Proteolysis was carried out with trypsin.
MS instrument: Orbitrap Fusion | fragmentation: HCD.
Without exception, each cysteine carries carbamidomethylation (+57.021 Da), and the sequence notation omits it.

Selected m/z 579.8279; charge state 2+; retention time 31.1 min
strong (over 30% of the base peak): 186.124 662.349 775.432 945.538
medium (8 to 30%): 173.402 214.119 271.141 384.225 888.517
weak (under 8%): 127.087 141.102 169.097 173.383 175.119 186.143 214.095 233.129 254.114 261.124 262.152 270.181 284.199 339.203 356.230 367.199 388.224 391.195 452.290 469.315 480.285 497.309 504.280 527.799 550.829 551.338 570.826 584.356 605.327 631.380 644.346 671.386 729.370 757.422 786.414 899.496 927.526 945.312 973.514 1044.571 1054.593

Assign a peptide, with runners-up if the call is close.
NVGLIGTIESR (confidence 99%)

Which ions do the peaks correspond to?
175.12 -> y1, 186.12 -> a2, 214.12 -> b2, 254.11 -> b3-17, 262.15 -> y2, 270.18 -> internal VGL, 271.14 -> b3, 284.20 -> internal GLI, 356.23 -> a4, 367.20 -> b4-17, 384.23 -> b4, 388.22 -> y7^2, 391.20 -> y3, 469.32 -> a5, 480.29 -> b5-17, 497.31 -> b5, 504.28 -> y4, 570.83 -> precursor-18^2, 605.33 -> y5, 662.35 -> y6, 757.42 -> y7-18, 775.43 -> y7, 888.52 -> y8, 927.53 -> y9-18, 945.54 -> y9

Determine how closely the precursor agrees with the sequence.
Error +0.7 ppm vs. calculated m/z 579.8275.

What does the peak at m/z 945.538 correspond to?
Ion: y9. m/z: 945.538. Corresponds to the last 9 residues (GLIGTIESR), charge 1+.

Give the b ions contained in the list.
b2, b3, b4 and b5.

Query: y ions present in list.
y1, y2, y3, y4, y5, y6, y7, y8 and y9.